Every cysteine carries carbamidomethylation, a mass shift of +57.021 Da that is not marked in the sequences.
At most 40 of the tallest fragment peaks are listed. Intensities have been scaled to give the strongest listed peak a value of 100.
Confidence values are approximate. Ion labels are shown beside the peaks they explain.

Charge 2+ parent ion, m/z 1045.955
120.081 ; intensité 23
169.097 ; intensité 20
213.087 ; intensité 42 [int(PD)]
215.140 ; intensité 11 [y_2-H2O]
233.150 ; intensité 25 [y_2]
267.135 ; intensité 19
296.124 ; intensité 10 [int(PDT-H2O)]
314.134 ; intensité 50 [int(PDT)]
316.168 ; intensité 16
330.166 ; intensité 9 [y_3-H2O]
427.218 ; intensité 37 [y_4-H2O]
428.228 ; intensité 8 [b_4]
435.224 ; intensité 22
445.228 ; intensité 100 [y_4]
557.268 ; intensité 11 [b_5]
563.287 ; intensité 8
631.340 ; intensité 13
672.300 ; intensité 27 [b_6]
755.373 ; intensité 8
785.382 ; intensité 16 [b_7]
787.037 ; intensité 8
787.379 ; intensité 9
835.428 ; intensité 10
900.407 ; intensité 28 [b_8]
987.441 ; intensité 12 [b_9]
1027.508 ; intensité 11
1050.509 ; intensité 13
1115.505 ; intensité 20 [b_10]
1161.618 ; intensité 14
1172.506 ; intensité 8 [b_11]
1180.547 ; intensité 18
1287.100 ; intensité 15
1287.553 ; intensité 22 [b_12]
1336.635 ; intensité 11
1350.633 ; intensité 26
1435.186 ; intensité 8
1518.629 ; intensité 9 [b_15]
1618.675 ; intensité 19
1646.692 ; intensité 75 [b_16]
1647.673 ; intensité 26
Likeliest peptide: RDGVEDIDSQGDGSSQPDTI
Conf.: 0.99
Other contenders: none found
Modifications: none
Chemical formula: C82H131N25O39
Monoisotopic mass: 2089.9036 Da
Backbone bonds with an ion: 12 of 19
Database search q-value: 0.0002
Protein's organism: Homo sapiens
Measured neutral mass: 2089.895 Da

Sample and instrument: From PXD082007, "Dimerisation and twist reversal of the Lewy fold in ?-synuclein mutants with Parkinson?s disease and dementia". Sample from Homo sapiens. Digestion enzyme: trypsin. MS/MS fragmentation: HCD.